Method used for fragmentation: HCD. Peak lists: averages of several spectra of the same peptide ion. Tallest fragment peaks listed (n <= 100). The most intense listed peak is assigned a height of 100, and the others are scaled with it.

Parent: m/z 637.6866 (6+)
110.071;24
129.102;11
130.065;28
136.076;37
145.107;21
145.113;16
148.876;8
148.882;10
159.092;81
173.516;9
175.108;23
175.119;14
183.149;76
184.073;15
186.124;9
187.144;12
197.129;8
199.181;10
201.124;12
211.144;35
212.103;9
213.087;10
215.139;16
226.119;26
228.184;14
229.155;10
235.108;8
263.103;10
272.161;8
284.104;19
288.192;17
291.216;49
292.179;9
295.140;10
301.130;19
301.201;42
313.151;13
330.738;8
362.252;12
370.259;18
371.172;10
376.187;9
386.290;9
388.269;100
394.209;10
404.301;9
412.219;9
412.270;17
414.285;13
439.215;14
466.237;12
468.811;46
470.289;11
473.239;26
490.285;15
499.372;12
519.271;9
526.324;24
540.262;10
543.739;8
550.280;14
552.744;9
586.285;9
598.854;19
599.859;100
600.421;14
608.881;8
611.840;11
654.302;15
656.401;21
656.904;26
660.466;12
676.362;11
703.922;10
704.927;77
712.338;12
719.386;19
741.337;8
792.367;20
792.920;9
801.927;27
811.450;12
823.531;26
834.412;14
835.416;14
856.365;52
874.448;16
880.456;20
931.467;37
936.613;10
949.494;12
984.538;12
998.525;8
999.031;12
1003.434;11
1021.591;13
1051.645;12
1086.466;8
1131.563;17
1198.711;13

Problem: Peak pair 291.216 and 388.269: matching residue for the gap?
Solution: A residue mass of 97.053, that of proline (P), matches the observed gap of 97.053.

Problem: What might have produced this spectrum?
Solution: {"[iTRAQ4plex]-FM[Oxidation]TNSDFTLIK[iTRAQ4plex]PQSVWNVPIFDIYK[iTRAQ4plex]PK[iTRAQ4plex]": 0.99}

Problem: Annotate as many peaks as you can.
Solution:
136.076  Y immonium
145.107  intact tag
159.092  W immonium
183.149  int(PI-CO)
186.124  y2-NH3++
187.144  int(TL-CO)
197.129  int(VP)
211.144  int(PI)
215.139  int(TL)
226.119  int(PQ)
235.108  int(DF-CO)
263.103  int(DF)
291.216  y1
292.179  b1
295.140  int(PQS-H2O)
301.130  int(WN)
313.151  int(PQS)
330.738  y3++
370.259  y2-H2O
376.187  int(IFD)
386.290  int(IK[iTRAQ4plex])
388.269  y2
412.219  int(PQSV)
412.270  y4++
439.215  b2
468.811  y5++
470.289  y9+++
473.239  int(PIFD)
499.372  int(LIK[iTRAQ4plex])
526.324  y6++
540.262  b3
599.859  y7++
600.421  int(TLIK[iTRAQ4plex])
654.302  b4
656.401  y8++
656.904  y8++ M+1
660.466  y3
704.927  y9++
712.338  int(PQSVWN)
741.337  b5
792.367  b6-CH4SO
792.920  b11-H2O++
801.927  b11++
823.531  y4
856.365  b6
936.613  y5
949.494  b14-NH3++
998.525  b15-H2O++
999.031  b15-H2O++ M+1
1003.434  b7
1051.645  y6
1086.466  b8-H2O
1198.711  y7

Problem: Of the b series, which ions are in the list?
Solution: b1, b2, b3, b4, b5, b6, b7 and b11.

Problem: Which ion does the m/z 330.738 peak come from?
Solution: m/z 330.738 is assigned as y3++, that is, the last 3 residues (KPK), charge 2+.